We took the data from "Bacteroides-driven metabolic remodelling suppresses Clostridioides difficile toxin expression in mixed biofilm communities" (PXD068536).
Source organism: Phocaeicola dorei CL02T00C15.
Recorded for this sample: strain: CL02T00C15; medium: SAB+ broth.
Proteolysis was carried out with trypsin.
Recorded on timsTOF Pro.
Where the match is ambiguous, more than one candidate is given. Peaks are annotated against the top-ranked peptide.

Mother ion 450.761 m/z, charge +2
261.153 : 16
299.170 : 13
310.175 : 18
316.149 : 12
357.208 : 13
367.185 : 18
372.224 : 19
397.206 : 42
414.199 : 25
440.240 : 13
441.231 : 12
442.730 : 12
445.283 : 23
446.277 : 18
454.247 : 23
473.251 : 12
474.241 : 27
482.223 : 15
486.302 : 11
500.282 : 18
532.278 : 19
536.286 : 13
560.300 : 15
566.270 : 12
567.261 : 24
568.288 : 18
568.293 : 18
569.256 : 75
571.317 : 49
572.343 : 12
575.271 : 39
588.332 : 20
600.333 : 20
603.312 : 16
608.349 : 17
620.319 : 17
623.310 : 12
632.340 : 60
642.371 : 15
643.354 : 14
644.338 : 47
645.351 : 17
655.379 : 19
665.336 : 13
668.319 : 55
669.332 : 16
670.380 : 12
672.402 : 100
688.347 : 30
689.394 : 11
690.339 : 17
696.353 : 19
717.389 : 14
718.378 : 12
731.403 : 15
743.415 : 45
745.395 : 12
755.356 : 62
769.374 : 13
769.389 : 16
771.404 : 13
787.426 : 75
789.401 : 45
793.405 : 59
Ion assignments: 261.15 y2+ +NK | 445.28 y4+ +AI | 672.40 y7+ +GGI | 787.43 y8+ +D | 357.21 y3-NH3+ | 655.38 y7-NH3+
Interpretation: LDGGIAINK
Est. probability: 98%
Elemental formula: C39H69N11O13
Theoretical neutral mass: 899.5076 Da
Bond coverage: 4 of 8
Precursor neutral mass: 899.507 Da
Residues whose order the peaks leave open: G3-I5, A6-I7, N8-K9